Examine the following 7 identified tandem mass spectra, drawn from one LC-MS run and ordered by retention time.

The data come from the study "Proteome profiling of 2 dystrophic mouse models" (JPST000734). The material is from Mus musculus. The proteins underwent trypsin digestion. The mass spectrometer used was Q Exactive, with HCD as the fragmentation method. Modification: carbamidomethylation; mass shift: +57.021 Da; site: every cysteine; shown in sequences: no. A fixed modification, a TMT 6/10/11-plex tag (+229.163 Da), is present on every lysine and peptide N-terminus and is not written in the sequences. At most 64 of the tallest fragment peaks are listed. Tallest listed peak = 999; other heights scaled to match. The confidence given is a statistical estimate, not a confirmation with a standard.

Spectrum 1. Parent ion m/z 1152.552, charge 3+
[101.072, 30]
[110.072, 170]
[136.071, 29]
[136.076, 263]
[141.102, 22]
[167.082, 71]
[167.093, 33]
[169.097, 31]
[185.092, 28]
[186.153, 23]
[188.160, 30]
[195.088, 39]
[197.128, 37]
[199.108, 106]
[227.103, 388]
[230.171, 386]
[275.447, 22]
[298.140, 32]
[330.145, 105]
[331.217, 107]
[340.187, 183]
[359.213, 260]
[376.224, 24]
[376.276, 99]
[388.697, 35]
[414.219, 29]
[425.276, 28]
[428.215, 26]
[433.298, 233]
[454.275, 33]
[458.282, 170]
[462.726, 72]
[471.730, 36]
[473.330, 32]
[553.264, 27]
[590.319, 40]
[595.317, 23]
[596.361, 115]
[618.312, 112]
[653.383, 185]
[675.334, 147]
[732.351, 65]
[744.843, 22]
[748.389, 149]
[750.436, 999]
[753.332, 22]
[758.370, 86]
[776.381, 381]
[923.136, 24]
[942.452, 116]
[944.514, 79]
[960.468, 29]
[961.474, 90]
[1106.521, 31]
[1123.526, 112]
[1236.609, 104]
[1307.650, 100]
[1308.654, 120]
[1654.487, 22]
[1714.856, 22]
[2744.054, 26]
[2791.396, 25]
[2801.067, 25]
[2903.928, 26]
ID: EVCGTPSYLAPEIIQCSM[Oxidation]DDGHPGYGK, probability 0.99
Modifications: oxidation on M18
Elemental formula: C143[13C]8H233N35[15N]2O49S3
Intensity explained: 85%
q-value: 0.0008
Species: Mus musculus
Assigned peaks:
| m/z | ion |
|---|---|
| 101.072 | imm. Q |
| 110.072 | imm. H |
| 136.076 | imm. Y |
| 141.102 | int(AP-CO) |
| 167.082 | int(PS-H2O) |
| 167.093 | int(GH-CO) |
| 169.097 | int(AP) |
| 185.092 | int(PS) |
| 195.088 | int(GH) |
| 199.108 | int(TP) |
| 227.103 | int(PE) |
| 230.171 | cleaved tag |
| 298.140 | int(APE) |
| 331.217 | a1 |
| 340.187 | int(PEI) |
| 359.213 | b1 |
| 376.276 | y1 |
| 433.298 | y2 |
| 458.282 | b2 |
| 590.319 | a3 |
| 596.361 | y3 |
| 618.312 | b3 |
| 653.383 | y4 |
| 675.334 | b4 |
| 748.389 | a5 |
| 750.436 | y5 |
| 758.370 | b5-H2O |
| 776.381 | b5 |
| 942.452 | b7-H2O |
| 944.514 | y7 |
| 960.468 | b7 |
| 1123.526 | b8 |
| 1236.609 | b9 |
| 1307.650 | b10 |
| 1308.654 | b10 iso1 |

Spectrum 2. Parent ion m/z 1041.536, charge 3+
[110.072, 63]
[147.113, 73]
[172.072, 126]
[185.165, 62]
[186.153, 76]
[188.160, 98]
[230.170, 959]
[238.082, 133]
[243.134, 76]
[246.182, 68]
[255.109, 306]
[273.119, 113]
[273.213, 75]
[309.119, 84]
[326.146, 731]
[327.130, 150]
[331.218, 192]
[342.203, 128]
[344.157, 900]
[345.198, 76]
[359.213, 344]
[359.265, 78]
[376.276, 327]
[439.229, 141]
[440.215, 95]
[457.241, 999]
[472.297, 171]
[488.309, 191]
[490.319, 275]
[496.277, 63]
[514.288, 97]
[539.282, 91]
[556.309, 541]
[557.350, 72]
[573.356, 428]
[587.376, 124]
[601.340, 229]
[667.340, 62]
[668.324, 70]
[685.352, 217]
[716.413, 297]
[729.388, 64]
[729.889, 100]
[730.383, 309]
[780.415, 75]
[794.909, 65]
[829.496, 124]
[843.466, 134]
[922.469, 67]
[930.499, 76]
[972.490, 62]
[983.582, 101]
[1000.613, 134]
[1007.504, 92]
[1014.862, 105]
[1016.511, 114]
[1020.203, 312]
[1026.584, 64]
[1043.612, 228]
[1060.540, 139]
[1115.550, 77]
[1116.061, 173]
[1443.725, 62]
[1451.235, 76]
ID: ELEEISERLEEASGATSAQIEMNK, probability 0.90
Modifications: only the fixed ones
Elemental formula: C125[13C]8H222N32[15N]2O49S
Intensity explained: 27%
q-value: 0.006
Species: Mus musculus
Assigned peaks:
| m/z | ion |
|---|---|
| 230.170 | cleaved tag |
| 331.218 | a1 |
| 359.213 | b1 |
| 376.276 | y1 |
| 472.297 | b2 |
| 490.319 | y2 |
| 496.277 | y6(2+) |
| 601.340 | b3 |
| 729.388 | b10(2+) |
| 729.889 | b10(2+) iso1 |
| 730.383 | b4 |
| 843.466 | b5 |
| 930.499 | b6 |

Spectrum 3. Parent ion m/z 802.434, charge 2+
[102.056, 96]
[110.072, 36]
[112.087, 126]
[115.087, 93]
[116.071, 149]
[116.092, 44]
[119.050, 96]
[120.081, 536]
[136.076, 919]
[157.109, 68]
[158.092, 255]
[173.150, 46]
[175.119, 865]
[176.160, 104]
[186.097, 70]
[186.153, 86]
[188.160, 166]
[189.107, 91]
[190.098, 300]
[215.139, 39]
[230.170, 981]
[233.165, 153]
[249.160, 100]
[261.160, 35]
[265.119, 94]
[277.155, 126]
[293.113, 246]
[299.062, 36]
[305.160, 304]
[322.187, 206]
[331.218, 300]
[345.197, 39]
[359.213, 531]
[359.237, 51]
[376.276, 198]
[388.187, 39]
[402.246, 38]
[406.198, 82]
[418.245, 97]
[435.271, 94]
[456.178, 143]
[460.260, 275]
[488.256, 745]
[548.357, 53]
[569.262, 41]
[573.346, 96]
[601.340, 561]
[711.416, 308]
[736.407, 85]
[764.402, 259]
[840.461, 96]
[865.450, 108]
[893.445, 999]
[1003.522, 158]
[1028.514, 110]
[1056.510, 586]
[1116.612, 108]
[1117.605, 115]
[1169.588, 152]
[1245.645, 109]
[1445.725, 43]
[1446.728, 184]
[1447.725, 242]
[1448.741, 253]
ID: EEIYEYIIFR, probability 0.99
Modifications: only the fixed ones
Elemental formula: C74[13C]4H115N14[15N]O21
Intensity explained: 82%
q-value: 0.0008
Species: Mus musculus
Assigned peaks:
| m/z | ion |
|---|---|
| 102.056 | imm. E |
| 112.087 | imm. R-NH3 |
| 120.081 | imm. F |
| 136.076 | imm. Y |
| 157.109 | y1-H2O |
| 158.092 | y1-NH3 |
| 175.119 | y1 |
| 230.170 | cleaved tag |
| 233.165 | int(IF-CO) |
| 249.160 | int(IY-CO) |
| 261.160 | int(IF) |
| 265.119 | int(YE-CO) |
| 277.155 | int(IY) |
| 293.113 | int(YE) |
| 305.160 | y2-NH3 |
| 322.187 | y2 |
| 331.218 | a1 |
| 359.213 | b1 |
| 388.187 | int(EIY-H2O) |
| 406.198 | int(EIY) |
| 418.245 | y3-NH3 |
| 435.271 | y3 |
| 456.178 | int(YEY) |
| 460.260 | a2 |
| 488.256 | b2 |
| 548.357 | y4 |
| 569.262 | int(IYEY) |
| 573.346 | a3 |
| 601.340 | b3 |
| 711.416 | y5 |
| 736.407 | a4 |
| 764.402 | b4 |
| 840.461 | y6 |
| 865.450 | a5 |
| 893.445 | b5 |
| 1003.522 | y7 |
| 1028.514 | a6 |
| 1056.510 | b6 |
| 1116.612 | y8 |
| 1169.588 | b7 |
| 1245.645 | y9 |

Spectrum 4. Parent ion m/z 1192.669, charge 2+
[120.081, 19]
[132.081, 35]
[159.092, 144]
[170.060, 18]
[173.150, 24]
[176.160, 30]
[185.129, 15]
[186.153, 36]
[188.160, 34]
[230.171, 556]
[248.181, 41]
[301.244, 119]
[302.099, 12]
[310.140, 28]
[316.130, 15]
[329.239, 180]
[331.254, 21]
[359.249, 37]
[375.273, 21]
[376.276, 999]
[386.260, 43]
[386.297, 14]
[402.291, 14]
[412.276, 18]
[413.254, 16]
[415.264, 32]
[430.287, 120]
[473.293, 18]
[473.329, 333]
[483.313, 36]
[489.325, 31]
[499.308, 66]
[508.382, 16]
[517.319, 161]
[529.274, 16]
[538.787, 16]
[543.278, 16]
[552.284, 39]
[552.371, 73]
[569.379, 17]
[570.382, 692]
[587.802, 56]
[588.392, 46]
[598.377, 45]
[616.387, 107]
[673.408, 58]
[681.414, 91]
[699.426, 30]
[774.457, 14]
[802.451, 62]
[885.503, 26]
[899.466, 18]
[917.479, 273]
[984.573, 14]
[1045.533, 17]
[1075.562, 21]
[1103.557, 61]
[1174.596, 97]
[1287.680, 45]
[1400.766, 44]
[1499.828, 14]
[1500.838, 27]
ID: VTSVGEDWAILVWEPPK, probability 0.99
Modifications: only the fixed ones
Elemental formula: C107[13C]8H176N22[15N]2O30
Intensity explained: 87%
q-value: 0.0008
Species: Mus musculus
Assigned peaks:
| m/z | ion |
|---|---|
| 159.092 | imm. W |
| 185.129 | int(AI) |
| 230.171 | cleaved tag |
| 301.244 | a1 |
| 302.099 | int(GED) |
| 316.130 | int(WE) |
| 329.239 | b1 |
| 359.249 | y1-NH3 |
| 376.276 | y1 |
| 402.291 | a2 |
| 412.276 | b2-H2O |
| 430.287 | b2 |
| 473.329 | y2 |
| 489.325 | a3 |
| 499.308 | b3-H2O |
| 517.319 | b3 |
| 552.371 | y3-H2O |
| 570.382 | y3 |
| 588.392 | a4 |
| 598.377 | b4-H2O |
| 616.387 | b4 |
| 673.408 | b5 |
| 681.414 | y4-H2O |
| 699.426 | y4 |
| 774.457 | a6 |
| 802.451 | b6 |
| 885.503 | y5 |
| 899.466 | b7-H2O |
| 917.479 | b7 |
| 984.573 | y6 |
| 1075.562 | a8 |
| 1103.557 | b8 |
| 1174.596 | b9 |
| 1287.680 | b10 |
| 1400.766 | b11 |
| 1499.828 | b12 |

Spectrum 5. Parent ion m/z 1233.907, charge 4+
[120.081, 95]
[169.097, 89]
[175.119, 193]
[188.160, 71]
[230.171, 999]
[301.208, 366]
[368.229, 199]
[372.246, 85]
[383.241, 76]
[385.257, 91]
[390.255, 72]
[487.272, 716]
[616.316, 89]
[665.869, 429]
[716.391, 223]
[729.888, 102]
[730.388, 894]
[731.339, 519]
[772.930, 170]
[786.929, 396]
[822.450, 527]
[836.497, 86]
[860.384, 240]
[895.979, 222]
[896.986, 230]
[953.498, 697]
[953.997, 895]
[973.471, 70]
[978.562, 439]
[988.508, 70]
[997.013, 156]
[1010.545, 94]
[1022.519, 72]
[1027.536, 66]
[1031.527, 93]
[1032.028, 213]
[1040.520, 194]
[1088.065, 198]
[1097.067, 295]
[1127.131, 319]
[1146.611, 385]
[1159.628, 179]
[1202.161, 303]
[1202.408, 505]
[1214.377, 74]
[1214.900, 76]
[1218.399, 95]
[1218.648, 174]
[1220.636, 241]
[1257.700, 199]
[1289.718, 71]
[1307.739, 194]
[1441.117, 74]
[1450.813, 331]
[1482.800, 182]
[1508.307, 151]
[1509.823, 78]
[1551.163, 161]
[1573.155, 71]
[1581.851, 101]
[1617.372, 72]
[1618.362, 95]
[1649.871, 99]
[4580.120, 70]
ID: AADEDELKEIAFDSSLVFIPAEFRPAPLQNM[Oxidation]LPSLM[Oxidation]APLR, probability 0.90
Modifications: oxidation on M31 and oxidation on M36
Elemental formula: C217[13C]8H357N51[15N]2O66S2
Intensity explained: 63%
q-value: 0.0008
Species: Mus musculus
Assigned peaks:
| m/z | ion |
|---|---|
| 120.081 | imm. F |
| 169.097 | int(PA) |
| 175.119 | y1 |
| 230.171 | cleaved tag |
| 301.208 | b1 |
| 368.229 | y3-NH3 |
| 372.246 | b2 |
| 385.257 | y3 |
| 487.272 | b3 |
| 616.316 | b4 |
| 665.869 | b8(2+) |
| 730.388 | b9(2+) |
| 731.339 | b5 |
| 786.929 | b10(2+) |
| 822.450 | b11(2+) |
| 836.497 | y8-CH4SO |
| 860.384 | b6 |
| 895.979 | b12(2+) |
| 953.498 | b13(2+) |
| 953.997 | b13(2+) iso1 |
| 973.471 | b7 |
| 988.508 | b14-NH3(2+) |
| 997.013 | b14(2+) |
| 1031.527 | b15-H2O(2+) |
| 1032.028 | b15-NH3(2+) |
| 1040.520 | b15(2+) |
| 1088.065 | b16-H2O(2+) |
| 1097.067 | b16(2+) |
| 1146.611 | b17(2+) |

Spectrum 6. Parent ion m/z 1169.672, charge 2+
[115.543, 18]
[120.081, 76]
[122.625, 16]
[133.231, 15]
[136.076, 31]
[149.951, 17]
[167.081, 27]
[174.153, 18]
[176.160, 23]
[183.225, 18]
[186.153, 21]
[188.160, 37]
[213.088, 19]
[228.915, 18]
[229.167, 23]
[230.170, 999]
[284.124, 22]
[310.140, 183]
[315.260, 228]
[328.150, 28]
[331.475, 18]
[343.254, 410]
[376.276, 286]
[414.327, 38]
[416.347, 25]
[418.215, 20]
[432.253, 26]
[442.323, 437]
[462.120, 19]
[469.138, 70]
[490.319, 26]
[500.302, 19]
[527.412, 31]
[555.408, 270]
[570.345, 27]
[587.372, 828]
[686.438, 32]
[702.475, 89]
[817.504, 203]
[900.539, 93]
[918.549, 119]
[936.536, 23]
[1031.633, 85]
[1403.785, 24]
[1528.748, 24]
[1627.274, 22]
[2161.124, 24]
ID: IVLFDTLLEEYSVPNK, probability 0.99
Modifications: only the fixed ones
Elemental formula: C104[13C]8H178N20[15N]2O31
Intensity explained: 85%
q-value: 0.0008
Species: Mus musculus
Assigned peaks:
| m/z | ion |
|---|---|
| 120.081 | imm. F |
| 136.076 | imm. Y |
| 230.170 | cleaved tag |
| 315.260 | a1 |
| 343.254 | b1 |
| 376.276 | y1 |
| 414.327 | a2 |
| 442.323 | b2 |
| 490.319 | y2 |
| 527.412 | a3 |
| 555.408 | b3 |
| 570.345 | y3-NH3 |
| 587.372 | y3 |
| 686.438 | y4 |
| 702.475 | b4 |
| 817.504 | b5 |
| 900.539 | b6-H2O |
| 918.549 | b6 |
| 936.536 | y6 |
| 1031.633 | b7 |

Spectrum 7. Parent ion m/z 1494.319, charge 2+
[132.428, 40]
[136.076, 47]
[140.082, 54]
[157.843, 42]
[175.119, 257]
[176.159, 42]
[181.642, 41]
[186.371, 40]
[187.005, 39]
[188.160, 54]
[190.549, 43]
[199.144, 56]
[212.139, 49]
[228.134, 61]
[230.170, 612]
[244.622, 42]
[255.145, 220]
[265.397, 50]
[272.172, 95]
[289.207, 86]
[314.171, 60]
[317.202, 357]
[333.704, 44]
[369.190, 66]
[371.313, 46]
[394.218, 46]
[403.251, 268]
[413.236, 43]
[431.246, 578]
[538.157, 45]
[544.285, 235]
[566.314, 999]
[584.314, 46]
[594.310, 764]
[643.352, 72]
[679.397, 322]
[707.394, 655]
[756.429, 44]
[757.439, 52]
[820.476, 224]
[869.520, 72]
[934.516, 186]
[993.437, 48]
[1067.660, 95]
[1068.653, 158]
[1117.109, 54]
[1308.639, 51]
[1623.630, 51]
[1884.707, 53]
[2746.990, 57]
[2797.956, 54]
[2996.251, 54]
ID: SNYLLNTTIAGVEEADVVLLVGTNPR, probability 0.99
Modifications: only the fixed ones
Elemental formula: C129[13C]4H220N33[15N]O43
Intensity explained: 82%
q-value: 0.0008
Species: Mus musculus
Assigned peaks:
| m/z | ion |
|---|---|
| 136.076 | imm. Y |
| 175.119 | y1 |
| 199.144 | int(VV) |
| 228.134 | int(LN) |
| 230.170 | cleaved tag |
| 255.145 | y2-NH3 |
| 272.172 | y2 |
| 289.207 | a1 |
| 314.171 | int(DVV) |
| 317.202 | b1 |
| 369.190 | y3-NH3 |
| 403.251 | a2 |
| 413.236 | b2-H2O |
| 431.246 | b2 |
| 544.285 | y5 |
| 566.314 | a3 |
| 594.310 | b3 |
| 643.352 | y6 |
| 679.397 | a4 |
| 707.394 | b4 |
| 820.476 | b5 |
| 869.520 | y8 |
| 934.516 | b6 |
| 1067.660 | y10 |